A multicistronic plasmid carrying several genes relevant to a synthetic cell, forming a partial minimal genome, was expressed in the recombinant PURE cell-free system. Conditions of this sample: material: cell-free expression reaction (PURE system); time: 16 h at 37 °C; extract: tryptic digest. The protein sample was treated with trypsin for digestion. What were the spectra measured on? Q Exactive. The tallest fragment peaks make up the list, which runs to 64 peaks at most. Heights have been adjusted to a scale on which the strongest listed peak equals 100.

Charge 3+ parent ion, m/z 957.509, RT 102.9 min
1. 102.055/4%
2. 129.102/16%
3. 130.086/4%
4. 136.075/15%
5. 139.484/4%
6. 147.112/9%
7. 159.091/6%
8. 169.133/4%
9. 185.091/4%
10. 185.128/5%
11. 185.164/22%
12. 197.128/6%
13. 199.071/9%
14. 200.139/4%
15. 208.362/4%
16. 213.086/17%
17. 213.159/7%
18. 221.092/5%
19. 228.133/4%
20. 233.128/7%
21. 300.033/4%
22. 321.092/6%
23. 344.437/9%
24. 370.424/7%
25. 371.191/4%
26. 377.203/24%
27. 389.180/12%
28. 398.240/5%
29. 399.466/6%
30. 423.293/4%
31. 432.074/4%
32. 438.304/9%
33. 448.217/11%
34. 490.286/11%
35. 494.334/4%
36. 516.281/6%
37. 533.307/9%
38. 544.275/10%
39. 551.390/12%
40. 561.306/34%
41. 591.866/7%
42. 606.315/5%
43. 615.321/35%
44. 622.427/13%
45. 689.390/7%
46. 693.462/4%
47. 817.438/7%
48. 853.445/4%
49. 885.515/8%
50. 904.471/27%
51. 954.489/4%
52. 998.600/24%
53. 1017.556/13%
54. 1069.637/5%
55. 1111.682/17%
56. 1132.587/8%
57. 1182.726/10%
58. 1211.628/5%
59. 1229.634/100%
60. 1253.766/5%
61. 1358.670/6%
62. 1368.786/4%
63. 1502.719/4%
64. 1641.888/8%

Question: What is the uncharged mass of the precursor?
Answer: It comes to 2869.505 Da, via (m/z − 1.00728) × 3.

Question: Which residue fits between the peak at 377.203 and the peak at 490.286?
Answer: It works out to 113.083, which fits leucine or isoleucine (L/I) (residue mass 113.084).

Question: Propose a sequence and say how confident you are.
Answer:
  YGLNIKPVILAADGSEPDLSQQALTEK: almost certain, 99%

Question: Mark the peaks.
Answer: 147.112 (y1), 377.203 (y3), 490.286 (y4), 817.438 (y7), 904.471 (y8), 1017.556 (y9), 1132.587 (y10), 1229.634 (y11), 615.321 (y11 2+), 1358.670 (y12), 1502.719 (y14), 221.092 (b2), 448.217 (b4), 561.306 (b5), 689.390 (b6), 885.515 (b8), 998.600 (b9), 1111.682 (b10), 1182.726 (b11), 591.866 (b11 2+), 1253.766 (b12), 1368.786 (b13), 1641.888 (b16), 129.102 (y1-H2O), 130.086 (y1-NH3), 1211.628 (y11-H2O), 606.315 (y11-H2O 2+), 544.275 (b5-NH3), 533.307 (a5), 169.133 (internal PV-CO), 185.091 (internal PD-CO), 185.128 (internal LA), 185.164 (internal VI-CO), 197.128 (internal PV), 200.139 (internal LN-CO), 213.086 (internal PD), 213.159 (internal VI), 228.133 (internal LN), 371.191 (internal LAAD), 398.240 (internal GLNI), 423.293 (internal PVIL), 438.304 (internal IKPV), 494.334 (internal PVILA), 102.055 (immonium E), 136.075 (immonium Y)

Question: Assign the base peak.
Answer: Ion y11 is the peak at m/z 1229.634: the last 11 residues (PDLSQQALTEK), charge 1+.

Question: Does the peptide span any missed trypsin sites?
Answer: No.